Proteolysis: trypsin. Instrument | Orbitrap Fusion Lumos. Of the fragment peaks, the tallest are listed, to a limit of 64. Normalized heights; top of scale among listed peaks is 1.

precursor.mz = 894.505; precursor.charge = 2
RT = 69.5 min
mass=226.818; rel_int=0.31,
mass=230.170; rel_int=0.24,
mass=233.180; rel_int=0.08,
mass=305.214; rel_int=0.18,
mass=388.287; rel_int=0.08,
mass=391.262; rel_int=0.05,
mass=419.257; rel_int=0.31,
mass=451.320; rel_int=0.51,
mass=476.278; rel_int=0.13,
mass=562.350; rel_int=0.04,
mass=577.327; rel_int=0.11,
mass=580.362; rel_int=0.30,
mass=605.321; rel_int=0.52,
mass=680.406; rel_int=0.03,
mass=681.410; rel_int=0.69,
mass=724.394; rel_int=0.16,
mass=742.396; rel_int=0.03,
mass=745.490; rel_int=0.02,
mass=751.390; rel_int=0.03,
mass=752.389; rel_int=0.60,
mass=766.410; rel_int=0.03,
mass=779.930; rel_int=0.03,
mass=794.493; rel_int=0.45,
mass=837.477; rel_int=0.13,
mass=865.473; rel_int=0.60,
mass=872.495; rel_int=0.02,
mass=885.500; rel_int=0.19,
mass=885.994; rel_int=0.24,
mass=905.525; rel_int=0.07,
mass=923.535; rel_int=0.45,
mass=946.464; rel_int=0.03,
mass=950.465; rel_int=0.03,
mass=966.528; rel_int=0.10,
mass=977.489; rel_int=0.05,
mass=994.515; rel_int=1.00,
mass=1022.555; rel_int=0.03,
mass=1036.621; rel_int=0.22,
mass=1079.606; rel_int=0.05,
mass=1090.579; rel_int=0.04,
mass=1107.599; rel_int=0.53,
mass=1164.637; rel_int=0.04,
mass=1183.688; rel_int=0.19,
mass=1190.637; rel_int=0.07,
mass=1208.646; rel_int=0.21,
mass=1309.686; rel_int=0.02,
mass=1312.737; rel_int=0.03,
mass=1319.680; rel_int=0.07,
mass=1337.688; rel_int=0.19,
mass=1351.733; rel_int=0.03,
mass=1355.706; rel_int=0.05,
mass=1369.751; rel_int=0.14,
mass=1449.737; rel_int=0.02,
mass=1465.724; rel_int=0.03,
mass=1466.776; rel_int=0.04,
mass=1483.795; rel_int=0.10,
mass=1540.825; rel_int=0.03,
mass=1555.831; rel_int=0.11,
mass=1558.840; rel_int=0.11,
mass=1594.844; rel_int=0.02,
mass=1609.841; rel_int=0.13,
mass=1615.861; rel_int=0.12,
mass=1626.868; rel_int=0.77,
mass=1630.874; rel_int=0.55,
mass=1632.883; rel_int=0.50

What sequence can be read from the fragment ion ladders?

Given a precursor m/z of 894.505 and a charge of 2+, the neutral mass equals 1786.995 Da.

From the C-terminus, the y series, with water plus one proton (19.018) as its origin:
y1 451.320: +432.302 = K(+304.21)
y2 580.362: +129.042 = E
y3 681.410: +101.048 = T
y4 794.493: +113.083 = L/I
y5 923.535: +129.042 = E
y6 1036.621: +113.086 = L/I
y7 1183.688: +147.067 = F
y8 1312.737: +129.049 = E
y9 1369.751: +57.014 = G
Delta (MH+ - last y): 418.25 = N with the terminal +304.21

b series (read from the N-terminus; start 1.007, a proton):
b1 419.257: +418.250 = N with the terminal +304.21
b2 476.278: +57.021 = G
b3 605.321: +129.043 = E
b4 752.389: +147.068 = F
b5 865.473: +113.084 = L/I
b6 994.515: +129.042 = E
b7 1107.599: +113.084 = L/I
b8 1208.646: +101.047 = T
b9 1337.688: +129.042 = E
Beyond the last b ion, up to the whole peptide (MH+, less water): 432.30 = K(+304.21)

The peptide matched here is [TMTpro]-NGEFIEITEK[TMTpro]; its mass is calculated as 1786.996 Da. Caveat: nothing in these steps tells L from I.

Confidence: very strong
Fragment annotation: y_1+ = 451.32; y_2+ = 580.36; y_3+ = 681.41; y_4+ = 794.49; y_5+ = 923.54; y_6+ = 1036.62; y_7+ = 1183.69; y_8+ = 1312.74; y_9+ = 1369.75; b_1+ = 419.26; b_2+ = 476.28; b_3+ = 605.32; b_4+ = 752.39; b_5+ = 865.47; b_6+ = 994.52; b_7+ = 1107.60; b_8+ = 1208.65; b_9+ = 1337.69; y_2-H2O+ = 562.35; y_5-H2O+ = 905.53; y_9-H2O+ = 1351.73; b_6-NH3+ = 977.49; b_7-NH3+ = 1090.58; b_8-H2O+ = 1190.64; b_9-H2O+ = 1319.68; a_1+ = 391.26; a_3+ = 577.33; a_4+ = 724.39; a_5+ = 837.48; a_7+ = 1079.61; a_9+ = 1309.69; p-H2O++ = 885.50; p-NH3++ = 885.99; tag ion = 305.21